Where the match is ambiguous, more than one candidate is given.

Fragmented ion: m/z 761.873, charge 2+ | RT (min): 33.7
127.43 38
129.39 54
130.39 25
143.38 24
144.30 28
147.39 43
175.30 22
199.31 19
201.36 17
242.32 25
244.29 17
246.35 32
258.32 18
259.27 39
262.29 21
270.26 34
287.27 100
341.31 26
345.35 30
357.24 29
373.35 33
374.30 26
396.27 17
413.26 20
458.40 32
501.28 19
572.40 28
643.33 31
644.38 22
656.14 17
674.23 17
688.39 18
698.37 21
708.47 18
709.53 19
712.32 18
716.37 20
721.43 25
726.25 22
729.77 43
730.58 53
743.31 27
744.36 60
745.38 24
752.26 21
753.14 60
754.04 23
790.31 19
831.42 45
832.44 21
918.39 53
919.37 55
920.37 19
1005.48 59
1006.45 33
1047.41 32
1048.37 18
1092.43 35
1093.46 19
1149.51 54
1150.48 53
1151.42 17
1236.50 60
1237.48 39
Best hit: ND[+57.0215]SGSSSSTANLVVK
Reliability: low, 50%
Other contenders: [+57.0215]-NDSGSSSSTANLVVK (very low, 20%)
Too few site-determining ions to place the modification firmly.
Precursor neutral mass: 1521.731 Da
Interpreted peaks under the best match:
127.43 38 unassigned
129.39 54 unassigned
130.39 25 unassigned
143.38 24 unassigned
144.30 28 unassigned
147.39 43 unassigned
175.30 22 unassigned
199.31 19 unassigned
201.36 17 unassigned
242.32 25 unassigned
244.29 17 unassigned
246.35 32 y2
258.32 18 unassigned
259.27 39 a2
262.29 21 unassigned
270.26 34 unassigned
287.27 100 b2
341.31 26 unassigned
345.35 30 y3
357.24 29 unassigned
373.35 33 unassigned
374.30 26 unassigned
396.27 17 unassigned
413.26 20 b4-18
458.40 32 y4
501.28 19 b5-17
572.40 28 y5
643.33 31 y6
644.38 22 unassigned
656.14 17 unassigned
674.23 17 b7-18
688.39 18 unassigned
698.37 21 unassigned
708.47 18 unassigned
709.53 19 unassigned
712.32 18 unassigned
716.37 20 unassigned
721.43 25 unassigned
726.25 22 unassigned
729.77 43 unassigned
730.58 53 unassigned
743.31 27 unassigned
744.36 60 y7
745.38 24 y7 iso1
752.26 21 unassigned
753.14 60 prec-18^2
754.04 23 unassigned
790.31 19 unassigned
831.42 45 y8
832.44 21 y8 iso1
918.39 53 y9
919.37 55 unassigned
920.37 19 unassigned
1005.48 59 y10
1006.45 33 y10 iso1
1047.41 32 b11-18
1048.37 18 b11-18 iso1
1092.43 35 y11
1093.46 19 y11 iso1
1149.51 54 y12
1150.48 53 unassigned
1151.42 17 unassigned
1236.50 60 y13
1237.48 39 y13 iso1

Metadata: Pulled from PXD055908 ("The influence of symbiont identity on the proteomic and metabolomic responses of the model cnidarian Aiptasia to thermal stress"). Species of origin: Exaiptasia diaphana. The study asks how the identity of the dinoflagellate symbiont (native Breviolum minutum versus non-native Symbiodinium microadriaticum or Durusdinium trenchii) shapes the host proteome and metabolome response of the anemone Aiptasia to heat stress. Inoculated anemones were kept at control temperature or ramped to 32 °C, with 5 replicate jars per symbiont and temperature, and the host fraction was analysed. Recorded for this sample: material: host tissue fraction (symbionts removed). Digest: trypsin. Acquisition: HCD on Orbitrap Fusion Lumos. Low-resolution MS/MS; allow 0.5 m/z on fragment masses.